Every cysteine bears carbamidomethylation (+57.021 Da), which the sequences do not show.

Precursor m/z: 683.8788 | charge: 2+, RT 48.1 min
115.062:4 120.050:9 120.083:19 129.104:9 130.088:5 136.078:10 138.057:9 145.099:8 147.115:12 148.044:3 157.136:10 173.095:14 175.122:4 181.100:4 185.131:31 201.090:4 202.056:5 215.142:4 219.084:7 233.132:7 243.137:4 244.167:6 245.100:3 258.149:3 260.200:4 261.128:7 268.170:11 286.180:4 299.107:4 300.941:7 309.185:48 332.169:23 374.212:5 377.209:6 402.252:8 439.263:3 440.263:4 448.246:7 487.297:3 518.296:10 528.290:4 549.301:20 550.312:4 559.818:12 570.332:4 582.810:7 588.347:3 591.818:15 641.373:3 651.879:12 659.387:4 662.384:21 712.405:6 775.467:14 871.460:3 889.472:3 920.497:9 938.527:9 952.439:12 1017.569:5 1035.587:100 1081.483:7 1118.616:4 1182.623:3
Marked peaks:
  147.115 y1 +K
  377.209 y3 +TE
  448.246 y4 +A
  549.301 y5 +T
  662.384 y6 +L
  775.467 y7 +L
  938.527 y8 +Y
  1035.587 y9 +P
  518.296 y9 2+
  1182.623 y10 +M(+15.99)
  591.818 y10 2+
  185.131 b2 +LA
  332.169 b3 +M(+15.99)
  129.104 y1-H2O
  130.088 y1-NH3
  258.149 y2-H2O
  1017.569 y9-H2O
  559.818 y10-CH4SO 2+
  582.810 y10-H2O 2+
  268.170 b3-CH4SO
  528.290 b5-CH4SO
  641.373 b6-CH4SO
  157.136 a2
  651.879 precursor-CH4SO 2+
  145.099 TA-CO internal
  173.095 TA internal
  215.142 LT internal
  219.084 AM(+15.99) internal
  233.132 PY-CO internal
  245.100 M(+15.99)P internal
  261.128 PY internal
  286.180 LTA internal
  374.212 PYL internal
  487.297 PYLL internal
  588.347 PYLLT internal
  659.387 PYLLTA internal
  136.078 Imm-Y
ID: LAM(+15.99)PYLLTATEK 99%
Modified residues: oxidation on M3
Chemical formula: C62H103N13O19S
Calculated monoisotopic mass: 1365.7214 Da
Error: +15.8 ppm
Neutral mass: 1365.743 Da
Order taken from the database: L1-A2, T10-E11

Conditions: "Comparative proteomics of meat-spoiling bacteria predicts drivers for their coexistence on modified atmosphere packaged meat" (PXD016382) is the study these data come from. Sample conditions: material: bacterial cells; medium: meat simulation medium; time: exponential growth phase. enzyme=trypsin. MS2 spectra: HCD, acquired on Q Exactive HF-X.